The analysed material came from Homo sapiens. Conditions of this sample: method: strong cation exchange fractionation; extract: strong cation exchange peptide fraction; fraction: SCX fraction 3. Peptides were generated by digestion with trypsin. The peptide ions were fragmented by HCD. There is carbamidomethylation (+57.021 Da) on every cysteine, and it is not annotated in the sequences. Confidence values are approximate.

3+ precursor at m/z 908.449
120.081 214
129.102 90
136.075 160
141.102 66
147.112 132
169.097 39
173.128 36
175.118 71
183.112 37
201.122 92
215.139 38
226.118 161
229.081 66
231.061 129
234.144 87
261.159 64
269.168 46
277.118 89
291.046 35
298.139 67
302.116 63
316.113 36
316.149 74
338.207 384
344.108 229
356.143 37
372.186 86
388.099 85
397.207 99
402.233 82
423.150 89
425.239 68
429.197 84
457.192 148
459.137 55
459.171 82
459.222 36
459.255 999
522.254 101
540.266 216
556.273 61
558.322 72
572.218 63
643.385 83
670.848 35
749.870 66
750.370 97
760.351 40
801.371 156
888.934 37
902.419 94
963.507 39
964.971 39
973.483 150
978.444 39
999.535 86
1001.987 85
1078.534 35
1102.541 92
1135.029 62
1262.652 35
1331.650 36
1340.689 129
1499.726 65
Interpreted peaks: 147.112 = y(1) +K; 234.144 = y(2) +S; 459.255 = y(4) +PQ; 558.322 = y(5) +V; 1102.541 = y(11); 1331.650 = y(13) +TQ; 973.483 = y(19)^2; 1001.987 = y(20)^2 +G; 129.102 = y(1)-H2O; 964.971 = y(19)-NH3^2; 338.207 = b(3)-NH3; 425.239 = b(4)-NH3; 540.266 = b(5)-NH3; 760.351 = b(7)-NH3; 298.139 = internal LSD-H2O; 316.149 = internal LSD; 423.150 = internal SDYG; 136.075 = Imm-Y
Ranking: {"QLLSDYGPPSLGYTQGTGNSQVPQSK at M+1": 0.90}
Modifications: none; Matched intensity: 45%; Bonds covered: 8 of 25; Precursor neutral mass: 2722.325 Da (M+1 peak); Order not fixed by the main ion series: Q1-Y6, P8-Y13, T14-Q15, G16-Q21, P23-Q24